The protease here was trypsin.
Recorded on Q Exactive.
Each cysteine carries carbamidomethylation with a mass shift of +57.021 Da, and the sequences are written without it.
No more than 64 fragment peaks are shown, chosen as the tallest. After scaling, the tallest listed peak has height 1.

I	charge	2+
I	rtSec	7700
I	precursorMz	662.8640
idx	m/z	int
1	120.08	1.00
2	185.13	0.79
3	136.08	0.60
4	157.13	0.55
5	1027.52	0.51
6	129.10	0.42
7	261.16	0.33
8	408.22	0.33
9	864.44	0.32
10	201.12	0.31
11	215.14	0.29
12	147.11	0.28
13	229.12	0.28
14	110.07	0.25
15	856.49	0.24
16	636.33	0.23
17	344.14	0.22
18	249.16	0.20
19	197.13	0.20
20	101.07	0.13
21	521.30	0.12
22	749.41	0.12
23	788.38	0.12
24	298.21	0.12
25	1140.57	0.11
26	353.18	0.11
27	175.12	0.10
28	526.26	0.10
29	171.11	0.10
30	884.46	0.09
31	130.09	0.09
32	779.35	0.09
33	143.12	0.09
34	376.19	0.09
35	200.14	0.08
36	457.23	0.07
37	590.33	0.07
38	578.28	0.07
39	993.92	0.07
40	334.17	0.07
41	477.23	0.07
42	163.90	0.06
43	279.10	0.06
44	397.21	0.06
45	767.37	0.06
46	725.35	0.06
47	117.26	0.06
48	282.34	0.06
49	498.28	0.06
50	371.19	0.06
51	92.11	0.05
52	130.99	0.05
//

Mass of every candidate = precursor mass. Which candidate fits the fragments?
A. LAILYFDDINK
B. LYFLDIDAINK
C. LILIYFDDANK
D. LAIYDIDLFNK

D. Count of matched b and y ions: 7 for A, 2 for B, 2 for C and 11 for D.

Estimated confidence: 99%
What each peak is:
120.08 Imm-F
129.10 y1-H2O
130.09 y1-NH3
136.08 Imm-Y
147.11 y1
157.13 a2
185.13 b2
201.12 internal-DI-CO
229.12 internal-DI
261.16 y2
279.10 internal-YD
298.21 b3
344.14 internal-DID
376.19 internal-DLF
408.22 y3
457.23 internal-DIDL
521.30 y4
636.33 y5
749.41 y6
864.44 y7
1027.52 y8
1140.57 y9